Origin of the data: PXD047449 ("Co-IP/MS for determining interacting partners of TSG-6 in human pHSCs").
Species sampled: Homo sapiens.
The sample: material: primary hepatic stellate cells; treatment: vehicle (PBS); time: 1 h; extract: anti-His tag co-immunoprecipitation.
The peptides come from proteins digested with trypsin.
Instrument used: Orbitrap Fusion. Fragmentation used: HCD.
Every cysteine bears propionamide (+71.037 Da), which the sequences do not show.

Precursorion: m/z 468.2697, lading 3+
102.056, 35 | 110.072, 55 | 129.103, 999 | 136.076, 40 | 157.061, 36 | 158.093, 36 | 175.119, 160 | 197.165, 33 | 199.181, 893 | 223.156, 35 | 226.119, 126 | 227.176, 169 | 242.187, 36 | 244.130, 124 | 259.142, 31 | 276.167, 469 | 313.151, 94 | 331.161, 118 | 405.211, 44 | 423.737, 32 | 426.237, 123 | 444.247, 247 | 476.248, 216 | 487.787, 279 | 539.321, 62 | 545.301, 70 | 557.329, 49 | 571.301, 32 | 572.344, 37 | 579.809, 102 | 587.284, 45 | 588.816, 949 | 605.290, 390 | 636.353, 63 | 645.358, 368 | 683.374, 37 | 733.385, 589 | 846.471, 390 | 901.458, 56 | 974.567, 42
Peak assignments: immonium E = 102.056, y1-NH3 = 158.093, y1 = 175.119, a2 = 199.181, b2 = 227.176, KL internal = 242.187, DK internal = 244.130, y2-NH3 = 259.142, y2 = 276.167, SDK-H2O internal = 313.151, SDK internal = 331.161, y3 = 405.211, y7++ = 423.737, LSDK internal = 444.247, y4 = 476.248, y8++ = 487.787, b5-H2O = 539.321, y9++ = 545.301, b5 = 557.329, y10-H2O++ = 579.809, y5-H2O = 587.284, y10++ = 588.816, y5 = 605.290, y11-H2O++ = 636.353, y11++ = 645.358, y6 = 733.385, y7 = 846.471, y8 = 974.567
Rank 1: LLSDKLKEAETR (99%)
Modifications: none | Elemental formula: C60H107N17O21 | Calculated mass: 1401.7827 Da | Precursor error: +3.2 ppm | Intensity explained: 79% | Cleavages seen: 11 of 11 | Protein: Tropomyosin alpha-4 chain (TPM4, P67936) | Protein positions: 191-202 | Organism: Homo sapiens | Residues the ladder does not order: none